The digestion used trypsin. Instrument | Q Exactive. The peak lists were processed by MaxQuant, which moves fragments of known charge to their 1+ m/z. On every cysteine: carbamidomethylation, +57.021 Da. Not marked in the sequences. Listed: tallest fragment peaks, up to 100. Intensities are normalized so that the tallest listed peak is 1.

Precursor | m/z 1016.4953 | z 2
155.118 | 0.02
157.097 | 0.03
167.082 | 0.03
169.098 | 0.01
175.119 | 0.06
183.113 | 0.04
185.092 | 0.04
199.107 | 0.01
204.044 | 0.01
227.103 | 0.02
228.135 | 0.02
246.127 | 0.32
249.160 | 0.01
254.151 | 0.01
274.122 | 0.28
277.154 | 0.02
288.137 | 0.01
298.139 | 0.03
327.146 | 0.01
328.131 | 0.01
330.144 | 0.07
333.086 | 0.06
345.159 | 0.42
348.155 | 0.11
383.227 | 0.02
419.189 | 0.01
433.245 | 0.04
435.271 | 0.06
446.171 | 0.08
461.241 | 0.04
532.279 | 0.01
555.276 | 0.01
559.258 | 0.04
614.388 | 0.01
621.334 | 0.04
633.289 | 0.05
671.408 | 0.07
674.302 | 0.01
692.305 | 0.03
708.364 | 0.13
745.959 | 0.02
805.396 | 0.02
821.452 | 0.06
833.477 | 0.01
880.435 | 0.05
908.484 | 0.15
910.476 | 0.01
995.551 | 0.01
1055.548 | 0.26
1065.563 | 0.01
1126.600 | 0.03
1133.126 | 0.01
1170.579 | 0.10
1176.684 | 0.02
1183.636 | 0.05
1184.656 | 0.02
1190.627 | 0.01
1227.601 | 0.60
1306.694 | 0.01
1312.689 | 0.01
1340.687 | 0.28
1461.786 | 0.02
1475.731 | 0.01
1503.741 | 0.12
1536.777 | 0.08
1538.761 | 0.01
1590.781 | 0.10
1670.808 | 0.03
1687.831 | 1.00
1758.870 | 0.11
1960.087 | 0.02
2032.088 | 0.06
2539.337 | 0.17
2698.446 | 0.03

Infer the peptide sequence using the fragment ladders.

For precursor m/z 1016.4953 and charge 2+: neutral mass 2030.976 Da.

Reading from the C-terminal end, the y series starts at water plus a proton (19.018):
y1 175.119: +156.101 = R
y3 435.271: +260.152 = a gap that fits F + L/I (order open)
y ion 621.334: +186.063 = a gap that fits W, or A + D, or E + G (order open)
y ion 708.364: +87.030 = S
y ion 821.452: +113.088 = L/I
y ion 908.484: +87.032 = S
y ion 1055.548: +147.064 = F
y ion 1170.579: +115.031 = D
y ion 1227.601: +57.022 = G
y ion 1340.687: +113.086 = L/I
y ion 1503.741: +163.054 = Y
y ion 1590.781: +87.040 = S
y ion 1687.831: +97.050 = P
y ion 1758.870: +71.039 = A
Between the last y ion and the whole peptide (MH+): 273.11 = a gap that fits C(+57.02) + L/I, or S + W (order open)

Stepping through the b ions from the N-terminus, beginning from a proton (1.007):
b2 274.122: +273.115 = a gap that fits C(+57.02) + L/I, or S + W (order open)
b3 345.159: +71.037 = A
b ion 692.305: +347.146 = a gap, not read here
b ion 805.396: +113.091 = L/I

Reading, N- to C-terminus: [gap 273.115]APSYLGDFSLS[gap 186.063][gap 260.152]R (unresolved stretches are given as masses). Mass does not tell L from I, so L stands for either.

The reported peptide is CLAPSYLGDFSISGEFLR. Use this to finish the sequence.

273.115: C[Carbamidomethyl]L, 273.115 by calculation
186.063: GE, 186.064 by calculation
260.152: FL, 260.152 by calculation
Peptide mass: 2030.977 Da (calculated).

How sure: high
Matched peaks:
157.097	internal-PS-28
167.082	internal-PS-18
169.098	internal-AP
175.119	y1
185.092	internal-PS
246.127	a2
249.160	internal-YL-28
274.122	b2
277.154	internal-YL
327.146	b3-18
330.144	internal-PSY-18
345.159	b3
348.155	internal-PSY
419.189	internal-APSY
435.271	y3
461.241	internal-PSYL
621.334	y5
633.289	internal-PSYLGD
674.302	b6-18
692.305	b6
708.364	y6
805.396	b7
821.452	y7
908.484	y8
1055.548	y9
1170.579	y10
1227.601	y11
1340.687	y12
1503.741	y13
1590.781	y14
1670.808	y15-17
1687.831	y15
1758.870	y16